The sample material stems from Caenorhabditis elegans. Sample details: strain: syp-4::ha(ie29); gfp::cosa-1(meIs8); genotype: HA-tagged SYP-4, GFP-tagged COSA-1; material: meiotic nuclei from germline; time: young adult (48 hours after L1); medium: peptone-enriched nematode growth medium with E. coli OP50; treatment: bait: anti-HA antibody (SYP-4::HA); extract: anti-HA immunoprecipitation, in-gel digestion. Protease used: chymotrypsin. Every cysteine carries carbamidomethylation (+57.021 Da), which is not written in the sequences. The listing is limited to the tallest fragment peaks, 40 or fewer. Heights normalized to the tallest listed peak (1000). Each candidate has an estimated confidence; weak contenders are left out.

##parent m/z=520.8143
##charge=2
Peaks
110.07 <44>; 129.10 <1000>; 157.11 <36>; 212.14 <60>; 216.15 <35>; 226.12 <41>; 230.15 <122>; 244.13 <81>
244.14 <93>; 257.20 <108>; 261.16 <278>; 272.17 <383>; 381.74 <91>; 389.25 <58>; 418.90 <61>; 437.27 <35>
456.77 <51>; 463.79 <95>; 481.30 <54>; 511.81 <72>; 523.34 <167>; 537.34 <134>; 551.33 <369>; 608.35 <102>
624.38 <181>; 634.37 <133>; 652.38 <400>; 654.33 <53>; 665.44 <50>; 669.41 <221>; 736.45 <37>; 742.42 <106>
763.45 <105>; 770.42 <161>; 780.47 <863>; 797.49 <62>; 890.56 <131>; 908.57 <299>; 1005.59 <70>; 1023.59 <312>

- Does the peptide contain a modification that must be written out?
  No, there is none to report.

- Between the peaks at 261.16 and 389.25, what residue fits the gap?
  The gap comes to 128.09. The residue that fits is lysine (K), residue mass 128.09.

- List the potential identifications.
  {"RSPPLTKKN": 0.99}

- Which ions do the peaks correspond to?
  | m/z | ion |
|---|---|
| 212.14 | int TK-H2O |
| 216.15 | a2 |
| 230.15 | int TK |
| 244.13 | y2-NH3 |
| 244.14 | b2 |
| 257.20 | int KK |
| 261.16 | y2 |
| 381.74 | b7-H2O++ |
| 389.25 | y3 |
| 511.81 | precursor-H2O++ |
| 523.34 | a5 |
| 537.34 | int PPLTK |
| 551.33 | b5 |
| 624.38 | a6 |
| 634.37 | b6-H2O |
| 652.38 | b6 |
| 665.44 | int PPLTKK |
| 763.45 | b7-NH3 |
| 780.47 | b7 |
| 797.49 | y7 |
| 890.56 | b8-H2O |
| 908.57 | b8 |

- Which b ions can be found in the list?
  b2, b5, b6, b7 and b8.

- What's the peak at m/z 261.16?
  The peak at m/z 261.16 belongs to y2, i.e. the last 2 residues (KN), charge 1+.

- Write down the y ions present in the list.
  y2, y3 and y7.